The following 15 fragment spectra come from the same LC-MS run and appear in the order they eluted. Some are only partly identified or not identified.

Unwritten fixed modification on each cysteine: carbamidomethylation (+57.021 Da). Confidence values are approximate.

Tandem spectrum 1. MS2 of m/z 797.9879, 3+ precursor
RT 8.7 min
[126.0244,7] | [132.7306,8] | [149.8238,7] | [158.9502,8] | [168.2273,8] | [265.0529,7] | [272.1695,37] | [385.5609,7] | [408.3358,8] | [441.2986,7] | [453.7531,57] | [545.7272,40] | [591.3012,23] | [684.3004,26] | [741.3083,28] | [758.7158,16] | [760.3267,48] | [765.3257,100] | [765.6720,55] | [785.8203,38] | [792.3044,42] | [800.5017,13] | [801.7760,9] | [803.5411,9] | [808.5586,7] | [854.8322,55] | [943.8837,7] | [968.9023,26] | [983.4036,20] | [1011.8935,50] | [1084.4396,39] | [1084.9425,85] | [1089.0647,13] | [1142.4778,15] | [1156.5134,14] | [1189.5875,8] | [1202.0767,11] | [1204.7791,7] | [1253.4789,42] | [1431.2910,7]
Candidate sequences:
#1 SHSDASVGSHSSTESEHGSSS[Phospho]PR [40%]
#2 SHSDASVGSHSSTES[Phospho]EHGSSSPR [20%]
#3 SHSDASVGSHSSTESEHGS[Phospho]SSPR [5%]
#4 SHSDASVGSHS[Phospho]STESEHGSSSPR [5%]
Assigned peaks for the leading candidate:
mz,ion
272.1695,y2
684.3004,b7
741.3083,b8
765.3257,precursor-H3PO4+++
792.3044,precursor-NH3+++
854.8322,y16++
983.4036,y19++
1011.8935,b21-H3PO4++
1084.4396,y21++
1084.9425,y21++ M+1
1253.4789,y11

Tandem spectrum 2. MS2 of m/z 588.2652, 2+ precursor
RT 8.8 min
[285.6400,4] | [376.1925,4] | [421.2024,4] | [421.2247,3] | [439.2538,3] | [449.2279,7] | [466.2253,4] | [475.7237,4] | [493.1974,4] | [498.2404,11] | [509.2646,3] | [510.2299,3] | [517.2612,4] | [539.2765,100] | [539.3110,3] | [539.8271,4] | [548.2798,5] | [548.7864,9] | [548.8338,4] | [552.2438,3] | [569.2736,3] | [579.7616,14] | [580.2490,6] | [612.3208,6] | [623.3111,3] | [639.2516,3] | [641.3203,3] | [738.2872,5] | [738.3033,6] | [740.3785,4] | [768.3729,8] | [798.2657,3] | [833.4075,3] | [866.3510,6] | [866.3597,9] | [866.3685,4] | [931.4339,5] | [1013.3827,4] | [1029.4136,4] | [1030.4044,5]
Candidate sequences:
#1 RTGS[Phospho]NAAQYK [75%]
#2 RT[Phospho]GSNAAQYK [25%]
From protein: Actin filament-associated protein 1 (AFAP1, Q8N556)
Species: Homo sapiens
Assigned peaks for the leading candidate:
mz,ion
421.2024,y3-NH3
466.2253,b9-H3PO4++
498.2404,b5-H3PO4
509.2646,y4
539.2765,precursor-H3PO4++
569.2736,b6-H3PO4
579.7616,precursor-NH3++
738.2872,b7
768.3729,b8-H3PO4
866.3510,b8
931.4339,b9-H3PO4
1029.4136,b9

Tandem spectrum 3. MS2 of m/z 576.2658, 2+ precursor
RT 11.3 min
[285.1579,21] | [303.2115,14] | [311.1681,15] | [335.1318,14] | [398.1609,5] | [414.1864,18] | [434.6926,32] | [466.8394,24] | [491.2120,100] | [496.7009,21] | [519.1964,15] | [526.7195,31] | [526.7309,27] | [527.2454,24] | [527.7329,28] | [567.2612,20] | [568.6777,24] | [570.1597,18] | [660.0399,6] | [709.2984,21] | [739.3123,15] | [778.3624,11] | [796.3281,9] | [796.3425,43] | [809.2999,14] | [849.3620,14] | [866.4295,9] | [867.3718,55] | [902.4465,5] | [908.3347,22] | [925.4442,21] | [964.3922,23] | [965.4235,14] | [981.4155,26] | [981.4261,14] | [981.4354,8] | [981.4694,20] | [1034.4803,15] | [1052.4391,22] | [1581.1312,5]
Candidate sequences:
#1 VANASYY[Phospho]RK [55%]
#2 VANASY[Phospho]YRK [40%]
From protein: U2 snRNP-associated SURP motif-containing protein (U2SURP, O15042)
Species: Homo sapiens
Assigned peaks for the leading candidate:
mz,ion
285.1579,b3
303.2115,y2
491.2120,y7++
526.7309,y8++
567.2612,precursor-H2O++
709.2984,y4
796.3425,y5
849.3620,y6-H2O
867.3718,y6
964.3922,y7-NH3
981.4155,y7
1052.4391,y8

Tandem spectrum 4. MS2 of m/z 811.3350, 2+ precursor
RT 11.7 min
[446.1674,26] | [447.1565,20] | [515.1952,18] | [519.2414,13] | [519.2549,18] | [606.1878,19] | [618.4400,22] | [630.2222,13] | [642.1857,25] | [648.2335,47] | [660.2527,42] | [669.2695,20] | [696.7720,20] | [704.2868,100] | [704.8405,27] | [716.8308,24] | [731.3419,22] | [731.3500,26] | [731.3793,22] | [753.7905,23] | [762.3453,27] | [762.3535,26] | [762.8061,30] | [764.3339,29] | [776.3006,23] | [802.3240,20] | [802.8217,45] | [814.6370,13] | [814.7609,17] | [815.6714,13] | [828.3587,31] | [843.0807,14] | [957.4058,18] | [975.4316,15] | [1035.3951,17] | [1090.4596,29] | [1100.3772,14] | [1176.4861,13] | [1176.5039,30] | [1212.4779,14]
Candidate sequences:
#1 VDACSDQDNVY[Phospho]KK [90%]
Explained intensity: 46%
Bond coverage: 5 of 12
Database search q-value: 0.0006
From protein: Zinc finger protein 654 (ZNF654, Q8IZM8)
Species: Homo sapiens
Assigned peaks:
mz,ion
446.1674,b4
515.1952,b5-H2O
630.2222,b6-H2O
648.2335,b6
660.2527,y10-NH3++
704.2868,y11++
731.3500,y5
762.3453,precursor-H3PO4++
776.3006,b7
802.3240,precursor-H2O++
802.8217,precursor-NH3++
828.3587,y6-H2O
957.4058,y7-NH3
1176.4861,y9

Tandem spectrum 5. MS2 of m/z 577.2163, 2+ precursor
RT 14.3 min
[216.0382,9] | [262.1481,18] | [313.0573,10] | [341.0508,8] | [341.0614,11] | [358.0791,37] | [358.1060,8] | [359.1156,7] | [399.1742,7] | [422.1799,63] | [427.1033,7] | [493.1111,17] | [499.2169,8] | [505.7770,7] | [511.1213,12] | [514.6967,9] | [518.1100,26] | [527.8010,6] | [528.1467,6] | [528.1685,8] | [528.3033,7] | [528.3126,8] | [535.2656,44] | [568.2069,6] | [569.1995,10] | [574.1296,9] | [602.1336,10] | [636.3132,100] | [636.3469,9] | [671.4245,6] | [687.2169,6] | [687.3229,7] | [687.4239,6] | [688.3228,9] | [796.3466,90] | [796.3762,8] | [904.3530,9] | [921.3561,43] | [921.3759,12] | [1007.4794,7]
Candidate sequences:
#1 Y[Phospho]NCTLCSR [99%]
Explained intensity: 58%
Bond coverage: 5 of 7
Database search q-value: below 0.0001
From protein: DNA-directed RNA polymerase I subunit RPA2 (POLR1B, Q9H9Y6)
Species: Homo sapiens
Assigned peaks:
mz,ion
262.1481,y2
341.0508,b2-NH3
358.0791,b2
422.1799,y3
518.1100,b3
535.2656,y4
568.2069,precursor-H2O++
602.1336,b4-NH3
636.3132,y5
796.3466,y6

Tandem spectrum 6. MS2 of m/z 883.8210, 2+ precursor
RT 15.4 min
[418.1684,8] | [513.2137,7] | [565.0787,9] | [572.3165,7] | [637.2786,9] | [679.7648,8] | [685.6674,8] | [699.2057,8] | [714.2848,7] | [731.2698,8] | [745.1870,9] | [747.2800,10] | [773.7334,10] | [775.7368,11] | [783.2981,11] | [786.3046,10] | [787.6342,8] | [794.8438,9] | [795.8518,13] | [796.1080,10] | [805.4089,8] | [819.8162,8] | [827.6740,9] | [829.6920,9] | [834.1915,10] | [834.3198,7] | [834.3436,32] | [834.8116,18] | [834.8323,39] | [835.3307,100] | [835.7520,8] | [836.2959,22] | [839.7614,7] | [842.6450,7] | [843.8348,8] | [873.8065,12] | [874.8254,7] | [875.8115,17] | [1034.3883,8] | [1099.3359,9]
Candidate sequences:
#1 NQGGYDRY[Phospho]S[Phospho]GGNYR [15%]
#2 NQGGY[Phospho]DRYS[Phospho]GGNYR [15%]
#3 NQGGY[Phospho]DRY[Phospho]SGGNYR [10%]
#4 NQGGYDRY[Phospho]SGGNY[Phospho]R [10%]
Assigned peaks for the leading candidate:
mz,ion
834.8323,precursor-H3PO4++
874.8254,precursor-H2O++
1034.3883,b8

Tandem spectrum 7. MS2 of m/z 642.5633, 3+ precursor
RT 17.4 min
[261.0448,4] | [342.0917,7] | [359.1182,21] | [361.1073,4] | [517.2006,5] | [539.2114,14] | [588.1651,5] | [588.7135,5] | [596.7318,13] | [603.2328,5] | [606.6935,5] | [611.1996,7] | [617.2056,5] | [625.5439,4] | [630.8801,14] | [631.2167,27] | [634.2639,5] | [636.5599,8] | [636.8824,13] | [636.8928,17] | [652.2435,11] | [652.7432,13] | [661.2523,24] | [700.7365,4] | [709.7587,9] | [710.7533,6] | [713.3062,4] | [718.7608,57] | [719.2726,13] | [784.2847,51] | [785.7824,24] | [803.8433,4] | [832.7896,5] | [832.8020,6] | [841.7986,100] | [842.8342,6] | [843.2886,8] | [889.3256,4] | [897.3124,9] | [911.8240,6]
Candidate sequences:
#1 DQDMDEDY[Phospho]NREMER [90%]
Explained intensity: 68%
Bond coverage: 6 of 13
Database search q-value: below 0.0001
From protein: YLP motif-containing protein 1 (YLPM1, P49750)
Species: Homo sapiens
Assigned peaks:
mz,ion
342.0917,b3-NH3
359.1182,b3
539.2114,y7++
588.1651,b5-NH3
596.7318,y8++
636.5599,precursor-H2O+++
636.8824,precursor-NH3+++
636.8928,precursor-H2O+++ M+1
652.2435,y9-H2O++
652.7432,y9-NH3++
661.2523,y9++
709.7587,y10-H2O++
718.7608,y10++
784.2847,y11++
832.7896,y12-H2O++
841.7986,y12++
897.3124,y13-NH3++

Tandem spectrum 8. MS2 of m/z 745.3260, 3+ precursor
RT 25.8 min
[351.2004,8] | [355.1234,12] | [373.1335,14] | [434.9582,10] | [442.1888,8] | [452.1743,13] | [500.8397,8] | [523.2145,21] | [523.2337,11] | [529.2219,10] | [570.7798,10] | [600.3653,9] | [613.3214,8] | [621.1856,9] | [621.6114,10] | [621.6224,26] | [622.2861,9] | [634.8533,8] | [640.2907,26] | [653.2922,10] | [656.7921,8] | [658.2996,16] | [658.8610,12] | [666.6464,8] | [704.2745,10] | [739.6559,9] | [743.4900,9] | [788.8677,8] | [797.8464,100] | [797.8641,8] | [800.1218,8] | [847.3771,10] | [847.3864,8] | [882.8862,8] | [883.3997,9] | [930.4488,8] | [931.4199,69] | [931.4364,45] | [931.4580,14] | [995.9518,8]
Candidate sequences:
#1 EDQPAVPGETQGDSY[Phospho]FTGKK [55%]
Assigned peaks:
mz,ion
355.1234,b3-H2O
373.1335,b3
452.1743,b4-H2O
523.2145,b5-H2O
622.2861,b6-H2O
640.2907,b6
739.6559,precursor-NH3+++
797.8464,y14++
847.3771,y15++
882.8862,y16++
931.4199,y17++

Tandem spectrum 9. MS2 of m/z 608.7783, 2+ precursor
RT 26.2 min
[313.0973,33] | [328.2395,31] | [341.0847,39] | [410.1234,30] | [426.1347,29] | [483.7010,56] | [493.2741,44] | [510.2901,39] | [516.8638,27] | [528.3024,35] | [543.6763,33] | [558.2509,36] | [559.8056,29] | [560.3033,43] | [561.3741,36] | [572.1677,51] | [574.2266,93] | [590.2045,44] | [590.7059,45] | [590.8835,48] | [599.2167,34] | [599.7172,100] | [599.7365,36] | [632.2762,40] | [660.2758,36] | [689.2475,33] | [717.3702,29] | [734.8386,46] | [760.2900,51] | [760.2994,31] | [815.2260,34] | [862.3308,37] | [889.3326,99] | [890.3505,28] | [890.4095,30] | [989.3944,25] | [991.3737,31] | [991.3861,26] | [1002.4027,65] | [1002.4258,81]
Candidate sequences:
#1 TLLEADPY[Phospho]SK [99%]
Explained intensity: 27%
Bond coverage: 6 of 9
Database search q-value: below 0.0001
From protein: Serine-protein kinase ATM (ATM, Q13315)
Species: Homo sapiens
Assigned peaks:
mz,ion
510.2901,b5-H2O
528.3024,b5
558.2509,y9++
574.2266,y4
689.2475,y5
760.2900,y6
889.3326,y7
1002.4258,y8

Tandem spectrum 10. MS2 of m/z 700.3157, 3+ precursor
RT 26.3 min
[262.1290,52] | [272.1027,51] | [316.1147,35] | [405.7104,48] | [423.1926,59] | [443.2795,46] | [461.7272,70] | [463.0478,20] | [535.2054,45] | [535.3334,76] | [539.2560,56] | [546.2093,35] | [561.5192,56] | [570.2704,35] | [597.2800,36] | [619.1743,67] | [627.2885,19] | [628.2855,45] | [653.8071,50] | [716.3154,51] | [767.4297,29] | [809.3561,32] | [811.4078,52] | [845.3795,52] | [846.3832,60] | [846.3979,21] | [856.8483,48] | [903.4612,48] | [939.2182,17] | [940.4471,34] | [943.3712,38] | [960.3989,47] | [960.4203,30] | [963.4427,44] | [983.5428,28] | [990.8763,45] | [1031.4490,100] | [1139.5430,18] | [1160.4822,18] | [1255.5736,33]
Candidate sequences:
#1 THSVNGITEEADPTIY[Phospho]SGK [90%]
Explained intensity: 29%
Bond coverage: 6 of 18
From protein: Cold shock domain-containing protein E1 (CSDE1, O75534)
Species: Homo sapiens
Assigned peaks:
mz,ion
316.1147,int. EAD
405.7104,b8++
423.1926,y7++
539.2560,b5
570.2704,b11++
845.3795,y7
943.3712,y8-NH3
960.3989,y8
1031.4490,y9
1139.5430,b11
1160.4822,y10

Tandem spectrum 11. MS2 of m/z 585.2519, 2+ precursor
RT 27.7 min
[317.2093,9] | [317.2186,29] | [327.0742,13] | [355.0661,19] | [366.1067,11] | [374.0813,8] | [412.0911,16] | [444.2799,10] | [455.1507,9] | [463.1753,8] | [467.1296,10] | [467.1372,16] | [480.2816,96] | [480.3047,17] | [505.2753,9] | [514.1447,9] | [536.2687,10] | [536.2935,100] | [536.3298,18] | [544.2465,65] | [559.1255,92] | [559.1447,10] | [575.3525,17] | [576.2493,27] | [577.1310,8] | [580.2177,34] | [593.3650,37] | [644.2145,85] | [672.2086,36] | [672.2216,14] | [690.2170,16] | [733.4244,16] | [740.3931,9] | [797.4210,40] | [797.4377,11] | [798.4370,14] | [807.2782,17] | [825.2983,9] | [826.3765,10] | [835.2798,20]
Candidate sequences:
#1 EY[Phospho]GM[Oxidation]IYLGK [99%]
Explained intensity: 47%
Bond coverage: 5 of 8
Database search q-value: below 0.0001
From protein: Staphylococcal nuclease domain-containing protein 1 (SND1, Q7KZF4)
Species: Homo sapiens
Assigned peaks:
mz,ion
317.2186,y3
355.0661,b2-H2O
412.0911,b3-H2O
480.2816,y4
536.2687,precursor-H3PO4++
559.1255,b4-H2O
576.2493,precursor-H2O++
577.1310,b4
593.3650,y5
672.2086,b5-H2O
690.2170,b5
733.4244,y7-CH4SO
740.3931,y6
797.4210,y7
835.2798,b6-H2O

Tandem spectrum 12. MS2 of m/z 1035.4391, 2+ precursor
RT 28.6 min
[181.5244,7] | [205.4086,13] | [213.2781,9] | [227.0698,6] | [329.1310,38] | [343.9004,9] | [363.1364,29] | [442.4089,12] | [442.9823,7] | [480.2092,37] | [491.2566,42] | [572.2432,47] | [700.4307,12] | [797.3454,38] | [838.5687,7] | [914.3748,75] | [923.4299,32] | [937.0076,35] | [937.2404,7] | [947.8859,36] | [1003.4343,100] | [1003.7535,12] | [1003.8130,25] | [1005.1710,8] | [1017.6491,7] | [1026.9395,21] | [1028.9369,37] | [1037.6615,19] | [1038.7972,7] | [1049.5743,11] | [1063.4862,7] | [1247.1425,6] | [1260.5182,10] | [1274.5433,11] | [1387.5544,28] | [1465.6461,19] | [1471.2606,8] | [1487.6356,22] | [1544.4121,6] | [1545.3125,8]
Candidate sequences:
#1 LEYNYNS[Phospho]HNVYIM[Oxidation]ADK [55%]
#2 LEYNYNSHNVY[Phospho]IM[Oxidation]ADK [25%]
From protein: Green fluorescent protein (GFP, P42212)
Species: Aequorea victoria
Assigned peaks for the leading candidate:
mz,ion
480.2092,y4
797.3454,b6
914.3748,y14++
1003.4343,b8-H3PO4
1026.9395,precursor-NH3++
1387.5544,y11

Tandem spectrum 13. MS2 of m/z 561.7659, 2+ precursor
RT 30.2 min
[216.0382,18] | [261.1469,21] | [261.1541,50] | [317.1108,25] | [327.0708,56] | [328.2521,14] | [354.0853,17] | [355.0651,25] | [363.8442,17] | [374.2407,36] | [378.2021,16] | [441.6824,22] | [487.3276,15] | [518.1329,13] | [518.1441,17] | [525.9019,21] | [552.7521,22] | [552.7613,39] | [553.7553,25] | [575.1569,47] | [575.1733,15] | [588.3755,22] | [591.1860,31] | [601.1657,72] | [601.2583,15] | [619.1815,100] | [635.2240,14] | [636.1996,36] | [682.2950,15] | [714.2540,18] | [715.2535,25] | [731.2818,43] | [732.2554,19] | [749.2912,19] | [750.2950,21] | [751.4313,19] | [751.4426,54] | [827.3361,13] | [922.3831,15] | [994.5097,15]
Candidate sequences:
#1 QY[Phospho]YTLLNK [99%]
Explained intensity: 43%
Bond coverage: 5 of 7
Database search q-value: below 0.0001
From protein: Ras GTPase-activating protein-binding protein 2 (G3BP2, Q9UN86)
Species: Homo sapiens
Assigned peaks:
mz,ion
261.1541,y2
354.0853,b2-H2O
355.0651,b2-NH3
374.2407,y3
378.2021,int. YTL
487.3276,y4
518.1329,b3-NH3
552.7613,precursor-H2O++
588.3755,y5
619.1815,b4-NH3
636.1996,b4
731.2818,b5-H2O
732.2554,b5-NH3
749.2912,b5
751.4313,y6

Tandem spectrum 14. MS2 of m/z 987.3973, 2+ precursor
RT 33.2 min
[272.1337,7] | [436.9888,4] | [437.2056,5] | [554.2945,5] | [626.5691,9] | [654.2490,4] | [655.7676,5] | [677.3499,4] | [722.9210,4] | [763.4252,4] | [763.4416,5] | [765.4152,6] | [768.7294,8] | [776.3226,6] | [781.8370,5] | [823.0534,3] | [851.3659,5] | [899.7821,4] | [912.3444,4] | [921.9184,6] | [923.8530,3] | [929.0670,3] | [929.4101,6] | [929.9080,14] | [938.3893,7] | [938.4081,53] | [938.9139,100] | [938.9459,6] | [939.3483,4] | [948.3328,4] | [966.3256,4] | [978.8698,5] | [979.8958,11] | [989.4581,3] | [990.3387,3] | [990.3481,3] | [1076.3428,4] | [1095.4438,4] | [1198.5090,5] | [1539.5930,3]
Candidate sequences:
#1 RDS[Phospho]QSS[Phospho]NEFLTISDSK [20%]
#2 RDSQS[Phospho]S[Phospho]NEFLTISDSK [15%]
#3 RDS[Phospho]QS[Phospho]SNEFLTISDSK [15%]
Assigned peaks for the leading candidate:
mz,ion
272.1337,b2
763.4252,y7
938.4081,precursor-H3PO4++
938.9139,precursor-H3PO4++ M+1
966.3256,b8-H3PO4
978.8698,precursor-NH3++

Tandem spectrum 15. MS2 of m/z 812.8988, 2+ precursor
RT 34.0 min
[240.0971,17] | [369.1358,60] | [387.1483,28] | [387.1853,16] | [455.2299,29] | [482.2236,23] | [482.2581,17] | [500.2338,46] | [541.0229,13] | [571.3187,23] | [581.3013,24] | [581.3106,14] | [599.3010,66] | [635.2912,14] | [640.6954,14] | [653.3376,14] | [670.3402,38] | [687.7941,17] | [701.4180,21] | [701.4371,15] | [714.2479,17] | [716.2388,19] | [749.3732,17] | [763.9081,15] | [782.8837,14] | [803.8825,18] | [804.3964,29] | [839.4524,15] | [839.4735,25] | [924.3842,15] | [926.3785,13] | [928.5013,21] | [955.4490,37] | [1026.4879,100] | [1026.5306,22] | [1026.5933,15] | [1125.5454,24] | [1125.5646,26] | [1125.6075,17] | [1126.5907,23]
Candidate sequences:
#1 EQEIVASS[Phospho]PSLSGLK [80%]
#2 EQEIVAS[Phospho]SPSLSGLK [10%]
From protein: DNA primase large subunit (PRIM2, P49643)
Species: Homo sapiens
Assigned peaks for the leading candidate:
mz,ion
240.0971,b2-H2O
369.1358,b3-H2O
387.1483,b3
482.2236,b4-H2O
500.2338,b4
599.3010,b5
670.3402,b6
701.4180,y7
763.9081,precursor-H3PO4++
803.8825,precursor-H2O++
928.5013,y10-H3PO4
955.4490,y9
1026.4879,y10
1125.5646,y11

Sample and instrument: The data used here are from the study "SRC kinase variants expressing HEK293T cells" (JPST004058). Source species: Homo sapiens. Experimental condition: strain: HEK293T; material: cell lysate; extract: TiO2 phosphopeptide enrichment. The protein sample was treated with trypsin for digestion.